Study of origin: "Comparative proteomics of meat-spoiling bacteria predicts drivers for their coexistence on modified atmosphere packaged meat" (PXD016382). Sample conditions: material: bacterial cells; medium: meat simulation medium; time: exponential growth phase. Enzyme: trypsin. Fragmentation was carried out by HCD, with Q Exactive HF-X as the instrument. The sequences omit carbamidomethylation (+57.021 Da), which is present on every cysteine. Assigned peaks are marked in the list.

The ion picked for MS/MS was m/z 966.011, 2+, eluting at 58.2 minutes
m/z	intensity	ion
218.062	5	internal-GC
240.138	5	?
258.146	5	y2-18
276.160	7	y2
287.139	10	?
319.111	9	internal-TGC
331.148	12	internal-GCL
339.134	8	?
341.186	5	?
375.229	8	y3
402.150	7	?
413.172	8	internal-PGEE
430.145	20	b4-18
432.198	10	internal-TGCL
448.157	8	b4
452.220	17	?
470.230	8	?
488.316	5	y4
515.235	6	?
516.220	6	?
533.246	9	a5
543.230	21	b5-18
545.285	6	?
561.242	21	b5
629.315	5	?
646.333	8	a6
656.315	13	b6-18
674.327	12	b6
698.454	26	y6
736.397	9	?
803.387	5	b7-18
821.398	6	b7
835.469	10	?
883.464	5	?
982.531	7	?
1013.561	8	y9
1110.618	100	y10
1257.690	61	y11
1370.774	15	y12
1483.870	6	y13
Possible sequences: {"ETGCLIFPGEEPLLVEK": "almost certain, 99%"}
Mods: only the fixed ones
Monoisotopic mass: 1929.9758 Da
Share of listed intensity explained: 78%
Bond coverage: 9 of 16
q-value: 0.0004
Protein's organism: Carnobacterium divergens
Precursor neutral mass: 1930.007 Da